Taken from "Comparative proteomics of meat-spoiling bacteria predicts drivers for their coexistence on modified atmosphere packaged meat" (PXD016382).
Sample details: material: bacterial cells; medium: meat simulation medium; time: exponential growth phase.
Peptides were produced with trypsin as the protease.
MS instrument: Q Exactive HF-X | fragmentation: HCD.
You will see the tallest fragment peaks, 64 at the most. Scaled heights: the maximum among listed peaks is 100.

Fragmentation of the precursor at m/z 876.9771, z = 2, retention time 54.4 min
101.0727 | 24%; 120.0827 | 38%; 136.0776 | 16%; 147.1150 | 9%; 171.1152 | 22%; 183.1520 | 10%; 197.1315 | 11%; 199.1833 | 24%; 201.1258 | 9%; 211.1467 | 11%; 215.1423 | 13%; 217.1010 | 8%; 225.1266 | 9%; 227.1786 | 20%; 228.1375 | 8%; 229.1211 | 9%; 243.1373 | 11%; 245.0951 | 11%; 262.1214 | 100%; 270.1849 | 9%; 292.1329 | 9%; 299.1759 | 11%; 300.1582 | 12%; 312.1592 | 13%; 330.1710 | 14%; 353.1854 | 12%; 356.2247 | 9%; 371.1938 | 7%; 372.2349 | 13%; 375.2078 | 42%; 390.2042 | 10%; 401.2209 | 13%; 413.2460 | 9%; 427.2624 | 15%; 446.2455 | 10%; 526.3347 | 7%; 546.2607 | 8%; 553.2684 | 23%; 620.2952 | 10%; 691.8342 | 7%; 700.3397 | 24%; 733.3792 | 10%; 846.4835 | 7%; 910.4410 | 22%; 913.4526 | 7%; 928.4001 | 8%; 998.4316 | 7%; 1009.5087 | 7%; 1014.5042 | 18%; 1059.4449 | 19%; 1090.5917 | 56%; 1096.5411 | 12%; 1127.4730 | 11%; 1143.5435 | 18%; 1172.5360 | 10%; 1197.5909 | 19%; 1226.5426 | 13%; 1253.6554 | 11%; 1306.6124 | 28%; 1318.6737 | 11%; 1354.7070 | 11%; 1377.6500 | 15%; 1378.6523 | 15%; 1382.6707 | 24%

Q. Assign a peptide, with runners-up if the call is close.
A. VAVETYPFILSEEQK [highly likely]

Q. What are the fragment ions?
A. 147.12 -> y1, 620.30 -> y5, 733.38 -> y6, 1090.59 -> y9, 1253.66 -> y10, 1354.71 -> y11, 171.12 -> b2, 270.18 -> b3, 101.07 -> imm Q, 120.08 -> imm F, 136.08 -> imm Y
Likely interfering peptide: FNLAYETNVFYQDK [z=2] - 262.12 -> b2, 375.21 -> b3, 390.20 -> y3, 446.25 -> b4, 553.27 -> y4, 700.34 -> y5, 913.45 -> y7, 1014.50 -> y8, 1143.54 -> y9, 1306.61 -> y10, 1377.65 -> y11